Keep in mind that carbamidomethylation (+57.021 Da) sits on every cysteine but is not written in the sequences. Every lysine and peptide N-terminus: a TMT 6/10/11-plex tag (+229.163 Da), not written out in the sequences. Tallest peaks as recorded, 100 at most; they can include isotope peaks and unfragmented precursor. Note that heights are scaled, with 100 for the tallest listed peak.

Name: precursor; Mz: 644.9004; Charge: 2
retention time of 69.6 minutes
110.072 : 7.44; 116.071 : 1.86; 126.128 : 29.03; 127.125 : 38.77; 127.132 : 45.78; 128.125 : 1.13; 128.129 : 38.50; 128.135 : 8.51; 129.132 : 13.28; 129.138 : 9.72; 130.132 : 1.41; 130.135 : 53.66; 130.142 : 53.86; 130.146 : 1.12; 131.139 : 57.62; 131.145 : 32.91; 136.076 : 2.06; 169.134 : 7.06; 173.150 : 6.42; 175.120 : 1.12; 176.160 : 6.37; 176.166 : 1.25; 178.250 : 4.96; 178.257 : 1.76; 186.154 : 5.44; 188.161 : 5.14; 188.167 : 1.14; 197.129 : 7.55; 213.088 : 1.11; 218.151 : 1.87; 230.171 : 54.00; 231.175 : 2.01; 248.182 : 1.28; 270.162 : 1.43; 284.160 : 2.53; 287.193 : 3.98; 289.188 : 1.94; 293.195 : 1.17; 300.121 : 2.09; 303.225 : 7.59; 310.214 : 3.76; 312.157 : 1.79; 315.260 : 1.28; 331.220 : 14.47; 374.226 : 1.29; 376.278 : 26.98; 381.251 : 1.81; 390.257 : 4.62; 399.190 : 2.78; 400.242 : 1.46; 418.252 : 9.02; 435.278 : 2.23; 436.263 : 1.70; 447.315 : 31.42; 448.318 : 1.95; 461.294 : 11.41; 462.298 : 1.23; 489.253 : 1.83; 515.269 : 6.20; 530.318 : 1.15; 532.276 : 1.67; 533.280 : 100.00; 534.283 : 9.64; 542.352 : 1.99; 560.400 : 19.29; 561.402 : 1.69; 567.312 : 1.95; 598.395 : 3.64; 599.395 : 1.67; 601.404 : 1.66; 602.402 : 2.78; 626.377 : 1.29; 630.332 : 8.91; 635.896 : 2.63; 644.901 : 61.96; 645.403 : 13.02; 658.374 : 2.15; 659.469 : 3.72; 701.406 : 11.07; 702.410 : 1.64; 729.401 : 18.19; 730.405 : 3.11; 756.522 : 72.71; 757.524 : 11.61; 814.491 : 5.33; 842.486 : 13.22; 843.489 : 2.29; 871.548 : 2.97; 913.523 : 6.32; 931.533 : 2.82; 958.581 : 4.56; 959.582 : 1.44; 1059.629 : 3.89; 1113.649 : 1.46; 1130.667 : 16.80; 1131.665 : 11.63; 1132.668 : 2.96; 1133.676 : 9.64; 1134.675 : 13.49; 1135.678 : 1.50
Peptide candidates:
1. TSDPVIAK (prob. 0.99)
Modifications: only the fixed ones | Chemical formula: C52[13C]8H103N11[15N]2O17 | Theoretical neutral mass: 1287.7804 Da | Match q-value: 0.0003 | Species: Desulfitobacterium hafniense | Precursor neutral mass: 1287.786 Da | Termini: one end was not made by the enzyme | Order taken from the database: none
What each peak is:
m/z 126.128: tag reporter
m/z 127.125: tag reporter
m/z 127.132: tag reporter
m/z 128.125: tag reporter
m/z 128.129: tag reporter
m/z 128.135: tag reporter
m/z 129.132: tag reporter
m/z 129.138: tag reporter
m/z 130.132: tag reporter
m/z 130.135: tag reporter
m/z 130.142: tag reporter
m/z 130.146: tag reporter
m/z 131.139: tag reporter
m/z 131.145: tag reporter
m/z 169.134: PV-28 internal
m/z 197.129: PV internal
m/z 213.088: DP internal
m/z 230.171: intact tag
m/z 231.175: intact tag iso1
m/z 300.121: SDP internal
m/z 303.225: a1
m/z 310.214: PVI internal
m/z 312.157: DPV internal
m/z 331.220: b1
m/z 376.278: y1
m/z 381.251: PVIA internal
m/z 390.257: a2
m/z 399.190: SDPV internal
m/z 400.242: b2-18
m/z 418.252: b2
m/z 447.315: y2
m/z 448.318: y2 iso1
m/z 515.269: b3-18
m/z 533.280: b3
m/z 534.283: b3 iso1
m/z 560.400: y3
m/z 561.402: y3 iso1
m/z 630.332: b4
m/z 635.896: prec-18^2
m/z 644.901: prec^2
m/z 645.403: prec^2 iso1
m/z 659.469: y4
m/z 701.406: a5
m/z 702.410: a5 iso1
m/z 729.401: b5
m/z 730.405: b5 iso1
m/z 756.522: y5
m/z 757.524: y5 iso1
m/z 814.491: a6
m/z 842.486: b6
m/z 843.489: b6 iso1
m/z 871.548: y6
m/z 913.523: b7
m/z 958.581: y7
m/z 959.582: y7 iso1

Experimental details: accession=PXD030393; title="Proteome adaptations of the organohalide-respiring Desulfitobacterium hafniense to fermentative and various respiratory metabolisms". Species of origin: Desulfitobacterium hafniense DCB-2. Conditions of this sample: strain: DCB-2; material: cells; extract: OFF-Gel peptide fraction; fraction: 05. The proteins had been digested by trypsin. Mass spectrometer: Orbitrap Fusion Lumos. Fragmentation method: HCD.